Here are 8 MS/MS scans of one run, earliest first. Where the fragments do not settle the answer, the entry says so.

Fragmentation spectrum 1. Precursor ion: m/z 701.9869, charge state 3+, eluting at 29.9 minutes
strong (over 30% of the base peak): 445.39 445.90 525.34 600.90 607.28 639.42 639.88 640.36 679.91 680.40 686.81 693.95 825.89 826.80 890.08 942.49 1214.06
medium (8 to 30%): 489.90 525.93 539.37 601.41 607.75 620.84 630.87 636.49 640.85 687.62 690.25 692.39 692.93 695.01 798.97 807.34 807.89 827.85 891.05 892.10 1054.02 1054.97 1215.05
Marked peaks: y2 (489.90) | y4 (693.95) | y6 (890.08) | y6 2+ (445.39) | y9 2+ (639.42) | b9 (1054.02) | b10 (1214.06) | b10 2+ (607.28) | b14 2+ (807.34) | b6-NH3 (679.91) | b14-NH3 2+ or b14-H2O 2+ (798.97) | b7 or y12 2+ (825.89) | y4 isotope (695.01) | y6 isotope (891.05) | b9 isotope (1054.97) | b10 isotope (1215.05)
Candidate peptides:
1) HSQTDQEPMC[+57.0215]PVGM[+15.9949]NK[+229.1629] (35%)

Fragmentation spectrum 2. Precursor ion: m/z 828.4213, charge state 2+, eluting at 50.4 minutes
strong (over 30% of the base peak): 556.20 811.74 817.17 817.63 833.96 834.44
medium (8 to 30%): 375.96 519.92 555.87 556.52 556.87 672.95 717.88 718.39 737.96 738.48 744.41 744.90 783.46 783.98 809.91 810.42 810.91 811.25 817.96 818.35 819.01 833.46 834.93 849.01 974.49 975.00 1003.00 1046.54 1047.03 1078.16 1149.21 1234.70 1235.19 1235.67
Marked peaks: nothing assigned
Candidate peptides:
1) [+229.1629]-AHNQDLGLAGSC[+57.0215]LA (45%)

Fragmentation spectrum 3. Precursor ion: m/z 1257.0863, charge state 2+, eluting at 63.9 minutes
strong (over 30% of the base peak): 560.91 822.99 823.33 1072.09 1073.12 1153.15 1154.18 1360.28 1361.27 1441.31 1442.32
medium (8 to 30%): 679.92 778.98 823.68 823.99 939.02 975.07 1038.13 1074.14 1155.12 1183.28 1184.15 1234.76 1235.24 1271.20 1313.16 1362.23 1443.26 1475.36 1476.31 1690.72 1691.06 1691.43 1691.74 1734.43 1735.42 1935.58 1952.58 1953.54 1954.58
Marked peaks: y5 (560.91) | y9 (975.07) | y10 (1072.09) | y12 (1360.28) | y13 (1475.36) | y15 (1734.43) | b4 (679.92) | b5 (778.98) | b6 (939.02) | b7 (1038.13) | b8 (1153.15) | b9 (1313.16) | b10 (1441.31) | b15 (1952.58) | y11-NH3 (1183.28) | b15-NH3 (1935.58) | y10 isotope (1073.12) | b8 isotope (1154.18) | y12 isotope (1361.27) | b10 isotope (1442.32) | y13 isotope (1476.31) | y15 isotope (1735.42) | b15 isotope (1953.54)
Candidate peptides:
1) [+229.1629]-EGYTVC[+57.0215]VDC[+57.0215]QPPAMN[+0.9840]SVSLR (85%)

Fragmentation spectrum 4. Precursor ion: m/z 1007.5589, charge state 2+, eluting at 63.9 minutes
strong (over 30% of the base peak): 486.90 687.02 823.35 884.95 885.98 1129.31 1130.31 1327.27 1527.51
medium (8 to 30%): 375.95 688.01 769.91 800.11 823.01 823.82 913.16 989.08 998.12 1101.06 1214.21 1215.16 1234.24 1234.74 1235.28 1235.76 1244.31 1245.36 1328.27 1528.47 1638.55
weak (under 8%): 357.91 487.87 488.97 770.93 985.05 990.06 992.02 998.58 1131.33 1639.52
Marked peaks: y1 (375.95) | y2 (488.97) | y5 (800.11) | y6 (913.16) | y8 (1129.31) | y9 (1244.31) | y12 (1527.51) | b2 (486.90) | b5 (769.91) | b6 (884.95) | b8 (1101.06) | b9 (1214.21) | b10 (1327.27) | y4 or y10 2+ (687.02) | b13 or y13-H2O (1638.55) | p-H2O 2+ (998.12) | b2 isotope (487.87) | b5 isotope (770.93) | b6 isotope (885.98) | y8 isotope (1130.31) | b9 isotope (1215.16) | y9 isotope (1245.36) | b10 isotope (1328.27) | y12 isotope (1528.47)
Candidate peptides:
1) [+229.1629]-QEPGEN[+0.9840]SEILPTLK[+229.1629] (98%)

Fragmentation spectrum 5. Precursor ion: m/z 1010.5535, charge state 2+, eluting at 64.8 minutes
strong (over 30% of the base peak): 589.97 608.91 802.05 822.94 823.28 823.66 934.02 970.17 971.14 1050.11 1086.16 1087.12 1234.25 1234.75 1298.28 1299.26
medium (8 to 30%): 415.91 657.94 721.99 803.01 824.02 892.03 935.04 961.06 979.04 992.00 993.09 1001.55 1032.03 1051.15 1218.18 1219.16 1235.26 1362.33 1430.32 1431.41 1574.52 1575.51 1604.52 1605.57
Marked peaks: y3 (589.97) | y5 (802.05) | y7 (970.17) | y11 (1362.33) | y13 (1604.52) | b2 (415.91) | b4 (657.94) | b6 (892.03) | b7 (979.04) | b8 (1050.11) | b10 (1218.18) | b12 (1430.32) | b7-H2O (961.06) | b8-H2O (1032.03) | b11-NH3 (1298.28) | y5 isotope (803.01) | y7 isotope (971.14) | b8 isotope (1051.15) | b10 isotope (1219.16) | b11-NH3 isotope (1299.26) | b12 isotope (1431.41) | y13 isotope (1605.57)
Candidate peptides:
1) [+229.1629]-ADLQ[+0.9840]FSSAPAPDTLK[+229.1629] (95%)

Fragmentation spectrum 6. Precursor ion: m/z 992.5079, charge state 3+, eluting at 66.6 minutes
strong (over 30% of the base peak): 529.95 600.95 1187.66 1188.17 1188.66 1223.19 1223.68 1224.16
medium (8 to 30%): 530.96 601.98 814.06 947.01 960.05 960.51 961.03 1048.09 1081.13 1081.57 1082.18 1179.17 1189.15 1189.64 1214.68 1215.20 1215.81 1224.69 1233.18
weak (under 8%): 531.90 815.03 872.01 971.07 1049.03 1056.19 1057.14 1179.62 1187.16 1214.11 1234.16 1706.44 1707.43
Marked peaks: y3 (529.95) | y4 (600.95) | y6 (814.06) | y8 (1056.19) | y15 2+ (872.01) | b6 (947.01) | b7 (1048.09) | b9 (1233.18) | b16 2+ (960.51) | b18 2+ (1081.57) | b20 2+ (1188.17) | b21 2+ (1223.68) | b9-H2O (1215.20) | b21-H2O 2+ (1214.11) | y3 isotope (530.96) | y4 isotope (601.98) | y6 isotope (815.03) | b7 isotope (1049.03) | b9 isotope (1234.16)
Candidate peptides:
1) [+229.1629]-EEMSQLTGQNSGDVN[+0.9840]VEINVAPGK[+229.1629] (45%)
2) [+229.1629]-EEMSQLTGQN[+0.9840]SGDVNVEINVAPGK[+229.1629] (20%)
3) [+229.1629]-EEMSQLTGQ[+0.9840]NSGDVNVEINVAPGK[+229.1629] (5%)
The site of the modification is ambiguous.

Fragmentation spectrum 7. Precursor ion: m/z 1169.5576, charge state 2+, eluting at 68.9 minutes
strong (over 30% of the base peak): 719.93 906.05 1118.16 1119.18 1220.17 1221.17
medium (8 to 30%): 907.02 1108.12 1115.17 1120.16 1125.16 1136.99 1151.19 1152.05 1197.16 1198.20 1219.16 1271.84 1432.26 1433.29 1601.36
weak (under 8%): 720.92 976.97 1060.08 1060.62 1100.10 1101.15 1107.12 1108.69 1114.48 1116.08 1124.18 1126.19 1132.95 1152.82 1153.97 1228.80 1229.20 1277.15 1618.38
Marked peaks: nothing assigned
Candidate peptides: unknown

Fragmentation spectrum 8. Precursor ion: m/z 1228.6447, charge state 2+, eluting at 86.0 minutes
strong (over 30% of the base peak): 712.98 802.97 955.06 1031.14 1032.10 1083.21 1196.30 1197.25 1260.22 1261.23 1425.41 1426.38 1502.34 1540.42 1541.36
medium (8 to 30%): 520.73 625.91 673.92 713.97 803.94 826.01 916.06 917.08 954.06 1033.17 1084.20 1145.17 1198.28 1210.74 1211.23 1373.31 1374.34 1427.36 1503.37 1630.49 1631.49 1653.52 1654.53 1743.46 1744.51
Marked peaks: y3 (625.91) | y4 (712.98) | y5 (826.01) | y6 (954.06) | y7 (1083.21) | y8 (1196.30) | y10 (1425.41) | y11 (1540.42) | y12 (1653.52) | b4 (673.92) | b5 (802.97) | b6 (916.06) | b7 (1031.14) | b8 (1145.17) | b9 (1260.22) | b10 (1373.31) | b11 (1502.34) | b12 (1630.49) | b13 (1743.46) | y4 isotope (713.97) | b5 isotope (803.94) | b6 isotope (917.08) | b7 isotope (1032.10) | y7 isotope (1084.20) | y8 isotope (1197.25) | b9 isotope (1261.23) | b10 isotope (1374.34) | y10 isotope (1426.38) | b11 isotope (1503.37) | y11 isotope (1541.36) | b12 isotope (1631.49) | y12 isotope (1654.53) | b13 isotope (1744.51)
Candidate peptides:
1) [+229.1629]-ELTTEIDNN[+0.9840]IEQISSYK[+229.1629] (90%)
2) [+229.1629]-ELTTEIDN[+0.9840]NIEQISSYK[+229.1629] (5%)
The site of the modification is ambiguous.

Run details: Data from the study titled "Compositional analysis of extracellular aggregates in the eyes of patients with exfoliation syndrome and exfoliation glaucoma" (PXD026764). The biological material was derived from Homo sapiens. The sample: material: lens capsule; fraction: 17% acetonitrile elution step. Protein digestion was performed with trypsin. MS instrument: Orbitrap Fusion | fragmentation: CID. The fragment scans are low resolution (about ±0.5 m/z).